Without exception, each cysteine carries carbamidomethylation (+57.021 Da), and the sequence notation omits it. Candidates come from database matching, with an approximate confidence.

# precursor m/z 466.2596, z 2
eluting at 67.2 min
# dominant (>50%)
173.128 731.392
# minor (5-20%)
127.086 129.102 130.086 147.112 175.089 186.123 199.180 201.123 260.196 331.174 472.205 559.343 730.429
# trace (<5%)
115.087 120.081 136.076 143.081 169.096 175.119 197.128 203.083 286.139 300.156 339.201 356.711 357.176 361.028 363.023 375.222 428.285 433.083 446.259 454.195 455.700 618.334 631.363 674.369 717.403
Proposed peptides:
  SLGDLADLK: 99%
Modifications: none; Formula: C40H70N10O15; Calculated monoisotopic mass: 930.5022 Da; Explained intensity: 69%; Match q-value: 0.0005; Observed mass: 930.505 Da
Interpreted peaks:
147.112  y_1
260.196  y_2
375.222  y_3
446.259  y_4
559.343  y_5
674.369  y_6
731.392  y_7
201.123  b_2
129.102  y_1-H2O
130.086  y_1-NH3
173.128  a_2
286.139  internal LGD
300.156  internal DLA
357.176  internal GDLA

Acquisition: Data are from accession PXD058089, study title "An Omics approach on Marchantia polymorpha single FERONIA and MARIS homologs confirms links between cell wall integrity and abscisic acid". The origin of the sample is Marchantia polymorpha. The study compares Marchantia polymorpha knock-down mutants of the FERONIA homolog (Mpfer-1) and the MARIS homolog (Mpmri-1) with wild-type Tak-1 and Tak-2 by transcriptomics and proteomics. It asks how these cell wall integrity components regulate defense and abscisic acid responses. Conditions of this sample: run type: fraction series; material: thallus with rhizoids; pooled conditions: Tak-1, Tak-2, Mpfer-1, Mpmri-1; extract: strong cation exchange fractionation; fraction: SCX fraction 5. The digestion used trypsin. The instrument was Q Exactive Plus, and the fragmentation method was HCD.